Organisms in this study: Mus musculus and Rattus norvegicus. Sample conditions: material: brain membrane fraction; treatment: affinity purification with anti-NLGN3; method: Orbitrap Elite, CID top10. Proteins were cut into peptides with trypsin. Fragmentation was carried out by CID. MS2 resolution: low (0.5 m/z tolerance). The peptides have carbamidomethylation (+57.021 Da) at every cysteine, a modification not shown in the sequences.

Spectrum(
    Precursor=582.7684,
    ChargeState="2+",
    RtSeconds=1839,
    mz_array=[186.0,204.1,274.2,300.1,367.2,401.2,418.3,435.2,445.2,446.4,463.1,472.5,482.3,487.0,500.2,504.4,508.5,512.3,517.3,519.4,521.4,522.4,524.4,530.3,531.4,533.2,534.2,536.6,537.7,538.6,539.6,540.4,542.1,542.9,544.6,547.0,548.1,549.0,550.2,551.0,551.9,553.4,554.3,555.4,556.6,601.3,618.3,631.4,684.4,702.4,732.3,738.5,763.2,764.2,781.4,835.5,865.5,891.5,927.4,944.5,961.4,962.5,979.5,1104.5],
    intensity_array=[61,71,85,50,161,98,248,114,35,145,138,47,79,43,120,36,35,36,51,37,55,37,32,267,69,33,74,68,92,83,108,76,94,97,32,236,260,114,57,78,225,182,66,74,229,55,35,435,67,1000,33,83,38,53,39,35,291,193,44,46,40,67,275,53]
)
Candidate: ANNYATYYGK (prob. 99%)
Molecular formula: C53H73N13O17
Monoisotopic mass: 1163.5247 Da
Share of listed intensity explained: 47%
Cleavages seen: 7 of 9
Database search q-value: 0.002
Residues the ladder does not order: A1-N2, G9-K10
Identified fragments: 186.0 -> b2 | 204.1 -> y2 | 300.1 -> b3 | 367.2 -> y3 | 435.2 -> a4 | 445.2 -> b4-H2O | 463.1 -> b4 | 512.3 -> y4-H2O | 517.3 -> b5-NH3 | 530.3 -> y4 | 531.4 -> y4 iso1 | 534.2 -> b5 | 618.3 -> b6-NH3 | 631.4 -> y5 | 684.4 -> y6-H2O | 702.4 -> y6 | 781.4 -> b7-NH3 | 865.5 -> y7 | 944.5 -> b8-NH3 | 961.4 -> b8 | 962.5 -> y8-NH3 | 979.5 -> y8